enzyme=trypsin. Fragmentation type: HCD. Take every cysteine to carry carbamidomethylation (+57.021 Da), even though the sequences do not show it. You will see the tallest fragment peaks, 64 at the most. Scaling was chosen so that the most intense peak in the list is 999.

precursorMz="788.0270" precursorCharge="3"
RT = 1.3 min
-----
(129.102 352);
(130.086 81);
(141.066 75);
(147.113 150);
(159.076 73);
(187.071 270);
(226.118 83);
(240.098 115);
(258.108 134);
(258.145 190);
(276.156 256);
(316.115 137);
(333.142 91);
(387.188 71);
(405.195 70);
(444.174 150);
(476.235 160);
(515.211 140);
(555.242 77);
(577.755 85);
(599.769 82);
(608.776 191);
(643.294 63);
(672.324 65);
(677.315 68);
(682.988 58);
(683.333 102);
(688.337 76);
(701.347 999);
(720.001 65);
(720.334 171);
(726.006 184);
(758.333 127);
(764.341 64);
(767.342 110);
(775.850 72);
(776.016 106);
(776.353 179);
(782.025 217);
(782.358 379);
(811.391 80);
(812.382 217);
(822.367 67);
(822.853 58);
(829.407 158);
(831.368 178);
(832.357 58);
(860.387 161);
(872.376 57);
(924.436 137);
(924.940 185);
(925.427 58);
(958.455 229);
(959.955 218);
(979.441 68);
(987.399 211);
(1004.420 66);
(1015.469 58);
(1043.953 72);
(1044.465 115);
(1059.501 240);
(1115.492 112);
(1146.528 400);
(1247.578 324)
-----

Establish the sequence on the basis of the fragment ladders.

Precursor neutral mass is 2361.059 Da (m/z 788.0270, charge state 3+).

y series read C-terminus first; origin at water plus a proton (19.018):
y1 147.113: +128.095 = K
y2 276.156: +129.043 = E
y3 405.195: +129.039 = E
y4 476.235: +71.040 = A
y6 701.347: +225.112 = a gap consistent with P + Q
y7 829.407: +128.060 = Q
y8 958.455: +129.048 = E
y9 1059.501: +101.046 = T
y10 1146.528: +87.027 = S
y11 1247.578: +101.050 = T
Going from the last y ion to the whole peptide (MH+): 1114.49 = a gap of unknown composition

Here is the b series, read from the N-terminus and starting from a proton (1.007):
b 187.071: +186.064 = a gap consistent with W, or A + D, or E + G
b 316.115: +129.044 = E
b 444.174: +128.059 = Q
b 515.211: +71.037 = A
b 758.333: +243.122 = a gap consistent with D + K, or R + S
b 872.376: +114.043 = N
b 987.399: +115.023 = D
b 1115.492: +128.093 = K

These steps get as far as (186.064 Da)EQA(243.122 Da)NDKTSTEQ(225.112 Da)AEEK, leaving the gaps open.

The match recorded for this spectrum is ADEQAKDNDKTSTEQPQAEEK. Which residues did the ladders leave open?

AD accounts for the 186.064 gap (calc. 186.064).
KD accounts for the 243.122 gap (calc. 243.122).
PQ accounts for the 225.112 gap (calc. 225.111).
Whole peptide: calculated 2361.057 Da, measured 2361.059.

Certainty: near certain, 99%
Ions assigned: 129.102 y1-H2O; 130.086 y1-NH3; 147.113 y1; 159.076 a2; 187.071 b2; 226.118 internal-QP; 240.098 internal-EQ-H2O; 258.108 internal-EQ; 258.145 y2-H2O; 276.156 y2; 316.115 b3; 387.188 y3-H2O; 405.195 y3; 444.174 b4; 476.235 y4; 515.211 b5; 555.242 internal-PQAEE; 599.769 b11-H2O++; 608.776 b11++; 682.988 y18+++; 683.333 y6-H2O; 688.337 y12++; 701.347 y6; 726.006 y19+++; 758.333 b7; 767.342 b14++; 782.025 precursor-H2O+++; 782.358 precursor-NH3+++; 811.391 y7-H2O; 812.382 y7-NH3; 822.367 b15-H2O++; 822.853 b15-NH3++; 829.407 y7; 831.368 b15++; 860.387 y15++; 872.376 b8; 924.436 y16++; 924.940 y16++ isotope; 958.455 y8; 959.955 y17++; 979.441 b18++; 987.399 b9; 1015.469 y18-NH3++; 1043.953 b19++; 1059.501 y9; 1115.492 b10; 1146.528 y10; 1247.578 y11